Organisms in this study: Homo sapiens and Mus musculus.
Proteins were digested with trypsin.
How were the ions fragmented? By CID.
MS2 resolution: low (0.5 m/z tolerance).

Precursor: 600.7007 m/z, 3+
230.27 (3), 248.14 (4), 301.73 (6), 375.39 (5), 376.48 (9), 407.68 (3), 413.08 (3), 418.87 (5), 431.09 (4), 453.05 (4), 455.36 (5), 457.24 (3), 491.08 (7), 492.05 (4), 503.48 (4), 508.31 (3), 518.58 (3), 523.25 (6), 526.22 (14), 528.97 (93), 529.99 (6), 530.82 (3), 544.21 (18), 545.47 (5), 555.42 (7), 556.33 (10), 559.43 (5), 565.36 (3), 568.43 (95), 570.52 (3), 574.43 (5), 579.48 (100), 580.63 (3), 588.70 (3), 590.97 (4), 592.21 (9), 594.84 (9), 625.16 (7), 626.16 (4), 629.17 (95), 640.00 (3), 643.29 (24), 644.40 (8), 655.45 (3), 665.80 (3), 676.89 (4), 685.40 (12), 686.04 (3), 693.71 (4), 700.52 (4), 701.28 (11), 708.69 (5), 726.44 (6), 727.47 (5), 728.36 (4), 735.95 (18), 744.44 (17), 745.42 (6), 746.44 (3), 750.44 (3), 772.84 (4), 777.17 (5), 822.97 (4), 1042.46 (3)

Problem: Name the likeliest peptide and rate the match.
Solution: SEITLVTPK(tmt)PEK(tmt) [high, 99%]

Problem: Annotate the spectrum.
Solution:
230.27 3 unassigned
248.14 4 unassigned
301.73 6 unassigned
375.39 5 unassigned
376.48 9 y1
407.68 3 unassigned
413.08 3 unassigned
418.87 5 unassigned
431.09 4 b4
453.05 4 unassigned
455.36 5 unassigned
457.24 3 unassigned
491.08 7 unassigned
492.05 4 unassigned
503.48 4 unassigned
508.31 3 unassigned
518.58 3 unassigned
523.25 6 unassigned
526.22 14 b5-H2O
528.97 93 y10+++ or y5++
529.99 6 unassigned
530.82 3 unassigned
544.21 18 b5
545.47 5 unassigned
555.42 7 unassigned
556.33 10 unassigned
559.43 5 unassigned
565.36 3 unassigned
568.43 95 unassigned
570.52 3 unassigned
574.43 5 unassigned
579.48 100 y6++
580.63 3 unassigned
588.70 3 unassigned
590.97 4 unassigned
592.21 9 unassigned
594.84 9 parent-H2O+++
625.16 7 unassigned
626.16 4 unassigned
629.17 95 y7++
640.00 3 unassigned
643.29 24 b6
644.40 8 b6 iso1
655.45 3 unassigned
665.80 3 unassigned
676.89 4 unassigned
685.40 12 y8++
686.04 3 unassigned
693.71 4 unassigned
700.52 4 unassigned
701.28 11 unassigned
708.69 5 unassigned
726.44 6 unassigned
727.47 5 unassigned
728.36 4 unassigned
735.95 18 y9++
744.44 17 b7
745.42 6 b7 iso1
746.44 3 unassigned
750.44 3 unassigned
772.84 4 unassigned
777.17 5 unassigned
822.97 4 unassigned
1042.46 3 unassigned

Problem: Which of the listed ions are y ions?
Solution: y1, y6, y7, y8 and y9.

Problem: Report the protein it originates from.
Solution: Coatomer subunit gamma-2 (Copg2, Q9QXK3, Mus musculus), residues 591 to 602.